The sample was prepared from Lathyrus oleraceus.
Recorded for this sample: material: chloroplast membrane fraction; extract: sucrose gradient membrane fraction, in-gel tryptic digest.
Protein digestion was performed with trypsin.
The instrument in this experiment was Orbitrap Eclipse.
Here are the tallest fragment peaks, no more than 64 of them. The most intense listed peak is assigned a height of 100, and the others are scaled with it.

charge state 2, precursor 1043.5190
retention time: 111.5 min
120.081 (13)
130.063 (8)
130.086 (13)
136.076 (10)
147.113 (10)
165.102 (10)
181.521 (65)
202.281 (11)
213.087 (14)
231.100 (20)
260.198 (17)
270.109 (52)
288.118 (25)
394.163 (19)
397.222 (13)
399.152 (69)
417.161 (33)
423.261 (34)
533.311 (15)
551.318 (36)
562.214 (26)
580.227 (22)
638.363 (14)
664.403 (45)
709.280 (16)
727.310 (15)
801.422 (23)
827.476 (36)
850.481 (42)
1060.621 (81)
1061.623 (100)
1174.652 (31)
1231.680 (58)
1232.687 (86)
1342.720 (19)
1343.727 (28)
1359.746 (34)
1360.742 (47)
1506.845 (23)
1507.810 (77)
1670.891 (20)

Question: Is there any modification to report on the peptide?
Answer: Negative.

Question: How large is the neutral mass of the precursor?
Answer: From (m/z − 1.00728) × 2 we get 2085.023 Da.

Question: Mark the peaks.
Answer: 147.113 [y1 +K] | 260.198 [y2 +I] | 423.261 [y3 +Y] | 551.318 [y4 +Q] | 664.403 [y5 +L] | 850.481 [y6 +W] | 1060.621 [y8 +PL] | 1174.652 [y9 +N] | 1231.680 [y10 +G] | 1359.746 [y11 +Q] | 288.118 [b3 +DAT] | 417.161 [b4 +E] | 580.227 [b5 +Y] | 130.086 [y1-NH3] | 533.311 [y4-H2O] | 1342.720 [y11-NH3] | 270.109 [b3-H2O] | 399.152 [b4-H2O] | 562.214 [b5-H2O] | 709.280 [b6-H2O] | 394.163 [internal TEY] | 397.222 [internal PLW] | 638.363 [internal PLWLQ] | 120.081 [imm(F)] | 136.076 [imm(Y)] | 1061.623 [y8 iso1] | 1232.687 [y10 iso1] | 1343.727 [y11-NH3 iso1] | 1360.742 [y11 iso1]

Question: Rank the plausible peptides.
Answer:
* DATEYFQGNPLWLQYIK: 0.99

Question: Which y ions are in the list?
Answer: y1, y2, y3, y4, y5, y6, y8, y9, y10 and y11.

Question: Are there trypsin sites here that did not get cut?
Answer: No.

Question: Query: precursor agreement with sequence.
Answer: The calculated value is m/z 1043.5176, and the resulting error is +1.3 ppm.